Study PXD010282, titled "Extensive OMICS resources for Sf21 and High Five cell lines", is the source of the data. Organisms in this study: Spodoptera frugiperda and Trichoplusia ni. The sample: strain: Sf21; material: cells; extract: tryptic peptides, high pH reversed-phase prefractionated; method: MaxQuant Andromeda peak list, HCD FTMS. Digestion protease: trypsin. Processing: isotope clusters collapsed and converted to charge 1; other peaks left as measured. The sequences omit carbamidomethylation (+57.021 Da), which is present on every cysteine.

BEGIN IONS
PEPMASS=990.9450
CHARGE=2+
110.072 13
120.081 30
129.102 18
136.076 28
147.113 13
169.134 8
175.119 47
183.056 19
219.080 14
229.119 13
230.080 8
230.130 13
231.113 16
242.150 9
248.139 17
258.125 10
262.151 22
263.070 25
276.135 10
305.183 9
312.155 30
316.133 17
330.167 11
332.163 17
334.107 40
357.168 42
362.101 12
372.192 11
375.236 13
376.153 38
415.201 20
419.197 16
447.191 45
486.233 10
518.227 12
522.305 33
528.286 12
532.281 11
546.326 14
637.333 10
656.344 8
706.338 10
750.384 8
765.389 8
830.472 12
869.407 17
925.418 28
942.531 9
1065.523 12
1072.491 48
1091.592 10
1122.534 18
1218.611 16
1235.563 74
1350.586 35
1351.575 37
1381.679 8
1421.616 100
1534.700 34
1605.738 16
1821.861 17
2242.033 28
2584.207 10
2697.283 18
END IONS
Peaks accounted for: 175.119 -> y_1 +R, 262.151 -> y_2 +S, 375.236 -> y_3 +I, 522.305 -> y_4 +F, 637.333 -> y_5 +D, 765.389 -> y_6 +Q, 925.418 -> y_7 +C, 1072.491 -> y_8 +F, 1235.563 -> y_9 +Y, 1350.586 -> y_10 +D, 1421.616 -> y_11 +A, 1534.700 -> y_12 +L, 1605.738 -> y_13 +A, 229.119 -> b_2 +ID, 376.153 -> b_3 +M[Oxidation], 447.191 -> b_4 +A, 312.155 -> b_3-CH4SO, 419.197 -> a_4, 219.080 -> M[Oxidation]A internal, 263.070 -> DM[Oxidation] internal, 332.163 -> M[Oxidation]AL internal, 334.107 -> DM[Oxidation]A internal, 120.081 -> F immonium, 136.076 -> Y immonium
Peptide call: IDM[Oxidation]ALADYFCQDFISR (confident, 99%)
Mods: oxidation on M3
Formula: C87H129N21O28S2
Calculated monoisotopic mass: 1979.8757 Da
Mass error: -0.1 ppm
Peptide ends: one end was not made by the enzyme
Order taken from the database: I1-D2